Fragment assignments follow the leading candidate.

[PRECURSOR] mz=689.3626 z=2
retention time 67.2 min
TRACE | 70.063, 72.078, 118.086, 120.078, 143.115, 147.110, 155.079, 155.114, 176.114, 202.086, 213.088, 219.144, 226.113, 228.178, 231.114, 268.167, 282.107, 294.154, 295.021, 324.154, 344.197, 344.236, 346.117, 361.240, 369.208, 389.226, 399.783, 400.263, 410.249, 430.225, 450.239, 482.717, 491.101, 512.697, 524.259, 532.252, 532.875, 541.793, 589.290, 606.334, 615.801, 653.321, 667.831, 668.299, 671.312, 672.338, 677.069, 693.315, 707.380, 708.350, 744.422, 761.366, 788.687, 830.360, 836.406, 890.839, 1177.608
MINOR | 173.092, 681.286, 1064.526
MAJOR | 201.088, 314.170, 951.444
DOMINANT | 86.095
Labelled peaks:
y1 +K: 147.110
y3 +TL: 361.240
y5 +MN: 606.334
y6 +T: 707.380
y7 +E: 836.406
y8 +D: 951.444
y9 +I: 1064.526
y10 +I: 1177.608
b2 +EA: 201.088
b3 +I: 314.170
b6 +IDE: 671.312
y9-NH3 2+: 524.259
b6-H2O: 653.321
a2: 173.092
imm. L/I: 86.095
Peptide: EAIIDETMNTLK (highly likely, 90%)
PTMs: none; Calculated monoisotopic mass: 1376.6857 Da; Precursor mass error: +18.1 ppm; Intensity explained: 54%; Bond coverage: 8 of 11; Protein match: DNA-directed RNA polymerase subunit Rpo1C (rpoA'', I3R1G3); Location: 300-311; Precursor neutral mass: 1376.711 Da

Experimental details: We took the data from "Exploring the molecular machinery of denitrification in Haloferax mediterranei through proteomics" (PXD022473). Sample: Haloferax mediterranei ATCC 33500. Sample details: strain: R-4 (ATCC 33500); material: membrane fraction (detergent micelles); genotype: wild type; treatment: anaerobic with 50 mM nitrate (denitrifying); time: 6 days anaerobic incubation; medium: 20% salt water with 0.5% yeast extract; extract: Triton X-100 solubilised membrane proteins; method: reversed-phase peptide LC, positive ESI QTOF, Auto MS/MS. Digested with trypsin. For these spectra the fragmentation method was CID.